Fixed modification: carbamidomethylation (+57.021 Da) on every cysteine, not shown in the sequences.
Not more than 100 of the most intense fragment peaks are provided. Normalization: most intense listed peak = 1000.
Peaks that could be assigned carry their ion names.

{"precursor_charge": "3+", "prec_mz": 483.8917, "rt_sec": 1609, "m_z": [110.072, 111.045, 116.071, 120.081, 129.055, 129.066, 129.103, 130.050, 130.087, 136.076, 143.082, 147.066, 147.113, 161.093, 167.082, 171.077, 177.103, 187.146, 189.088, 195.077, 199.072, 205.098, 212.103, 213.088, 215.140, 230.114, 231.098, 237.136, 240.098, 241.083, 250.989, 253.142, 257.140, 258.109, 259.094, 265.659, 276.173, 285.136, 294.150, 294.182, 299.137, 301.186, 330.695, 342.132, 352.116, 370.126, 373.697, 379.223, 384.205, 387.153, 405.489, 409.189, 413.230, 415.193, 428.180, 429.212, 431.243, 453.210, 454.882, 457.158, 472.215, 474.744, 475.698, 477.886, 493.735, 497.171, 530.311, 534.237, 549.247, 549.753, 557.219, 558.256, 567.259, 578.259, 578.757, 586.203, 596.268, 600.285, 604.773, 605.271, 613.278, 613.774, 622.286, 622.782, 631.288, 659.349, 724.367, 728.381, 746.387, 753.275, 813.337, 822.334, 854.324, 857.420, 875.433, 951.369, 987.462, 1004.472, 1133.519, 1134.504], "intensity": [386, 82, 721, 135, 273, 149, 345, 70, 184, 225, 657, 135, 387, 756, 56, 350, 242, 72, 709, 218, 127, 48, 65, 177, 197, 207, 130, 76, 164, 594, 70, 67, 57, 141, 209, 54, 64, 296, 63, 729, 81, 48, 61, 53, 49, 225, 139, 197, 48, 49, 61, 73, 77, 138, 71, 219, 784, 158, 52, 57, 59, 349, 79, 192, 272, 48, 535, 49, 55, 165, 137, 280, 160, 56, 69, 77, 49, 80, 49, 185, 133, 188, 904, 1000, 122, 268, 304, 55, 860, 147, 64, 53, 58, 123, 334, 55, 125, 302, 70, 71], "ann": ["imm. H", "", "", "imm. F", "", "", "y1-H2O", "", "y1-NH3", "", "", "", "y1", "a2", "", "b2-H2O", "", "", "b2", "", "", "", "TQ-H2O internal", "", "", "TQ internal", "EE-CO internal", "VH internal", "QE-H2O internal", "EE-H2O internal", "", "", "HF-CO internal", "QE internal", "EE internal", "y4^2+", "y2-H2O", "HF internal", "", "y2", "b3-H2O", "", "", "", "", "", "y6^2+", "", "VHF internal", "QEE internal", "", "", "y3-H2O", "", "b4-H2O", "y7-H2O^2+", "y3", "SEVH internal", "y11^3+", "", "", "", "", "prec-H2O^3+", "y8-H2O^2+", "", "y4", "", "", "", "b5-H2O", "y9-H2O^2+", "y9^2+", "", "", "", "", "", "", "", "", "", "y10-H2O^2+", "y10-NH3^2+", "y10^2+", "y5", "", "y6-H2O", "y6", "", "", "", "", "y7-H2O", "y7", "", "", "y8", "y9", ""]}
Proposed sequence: STQEEESEVHFK
Probability correct: 99%
Could also be: n/a
Calculated monoisotopic mass: 1448.6420 Da
Matched intensity: 65%
Protein match: TOX high mobility group box family member 2 (TOX2, Q96NM4)

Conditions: Sampled organism(s): Homo sapiens. These are HCD spectra.